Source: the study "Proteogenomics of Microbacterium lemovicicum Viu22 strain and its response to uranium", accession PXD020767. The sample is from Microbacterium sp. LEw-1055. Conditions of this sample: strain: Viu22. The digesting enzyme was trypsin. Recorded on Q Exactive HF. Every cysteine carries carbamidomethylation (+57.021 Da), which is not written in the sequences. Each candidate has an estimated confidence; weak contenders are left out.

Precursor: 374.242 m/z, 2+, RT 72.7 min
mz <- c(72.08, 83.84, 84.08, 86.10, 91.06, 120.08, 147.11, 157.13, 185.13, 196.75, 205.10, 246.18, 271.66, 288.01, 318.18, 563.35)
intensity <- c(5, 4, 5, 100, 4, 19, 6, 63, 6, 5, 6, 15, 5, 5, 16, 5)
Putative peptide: AIFGLVK (85%)
Molecular formula: C37H62N8O8
Backbone bonds with an ion: 3 of 6
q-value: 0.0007
Neutral mass: 746.469 Da
Fragment assignments:
72.08,imm V
84.08,imm K-17
86.10,imm L/I
120.08,imm F
147.11,y1
157.13,a2
185.13,b2
205.10,int(FG)
246.18,y2
318.18,int(IFG)
563.35,y5